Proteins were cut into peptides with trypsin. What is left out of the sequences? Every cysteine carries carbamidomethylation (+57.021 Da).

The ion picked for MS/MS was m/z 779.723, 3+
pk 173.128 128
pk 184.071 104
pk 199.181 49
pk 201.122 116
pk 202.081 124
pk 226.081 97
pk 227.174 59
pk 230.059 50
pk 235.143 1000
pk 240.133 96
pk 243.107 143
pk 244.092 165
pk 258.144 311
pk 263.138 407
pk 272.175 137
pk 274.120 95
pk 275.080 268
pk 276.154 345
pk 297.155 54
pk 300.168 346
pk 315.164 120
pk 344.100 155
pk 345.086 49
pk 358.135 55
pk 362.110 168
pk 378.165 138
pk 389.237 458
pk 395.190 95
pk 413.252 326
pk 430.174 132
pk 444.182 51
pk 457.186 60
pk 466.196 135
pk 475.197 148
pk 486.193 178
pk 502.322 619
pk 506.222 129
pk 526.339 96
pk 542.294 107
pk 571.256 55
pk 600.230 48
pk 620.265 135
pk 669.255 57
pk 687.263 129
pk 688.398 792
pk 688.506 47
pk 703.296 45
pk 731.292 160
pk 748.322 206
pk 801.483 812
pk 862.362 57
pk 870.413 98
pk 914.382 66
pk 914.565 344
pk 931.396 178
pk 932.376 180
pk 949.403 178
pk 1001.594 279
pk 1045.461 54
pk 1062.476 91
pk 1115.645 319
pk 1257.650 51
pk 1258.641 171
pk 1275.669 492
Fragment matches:
ion	m/z
y2 +EK	276.154
y3 +I	389.237
y4 +L	502.322
y5 +W	688.398
y6 +L	801.483
y7 +L	914.565
y8 +S	1001.594
y9 +N	1115.645
y10 +C	1275.669
b2 +YV	263.138
b3 +D	378.165
b4 +Q	506.222
b5 +N	620.265
b6 +Q	748.322
b7 +N	862.362
b8 +S	949.403
b9 +I	1062.476
y2-H2O	258.144
y10-H2O	1257.650
y10-NH3	1258.641
b6-NH3	731.292
b8-NH3	932.376
b9-NH3	1045.461
a2	235.143
int. SI-CO	173.128
int. NS-H2O	184.071
int. LL-CO	199.181
int. SI	201.122
int. NS	202.081
int. LL	227.174
int. QN	243.107
int. DQ	244.092
int. LW-CO	272.175
int. IC	274.120
int. CN	275.080
int. NSI-H2O	297.155
int. LW	300.168
int. NSI	315.164
int. CNS-H2O	344.100
int. DQN	358.135
int. CNS	362.110
int. LLW	413.252
int. NQNS	444.182
int. NSIC	475.197
int. DQNQ	486.193
int. LLWL	526.339
int. WLIE	542.294
Potential peptides:
- YVDQNQNSICNSLLWLIEK - 50%
- YVDQNQNSICNSLLWLLEK - 50%
Precursor neutral mass: 2336.147 Da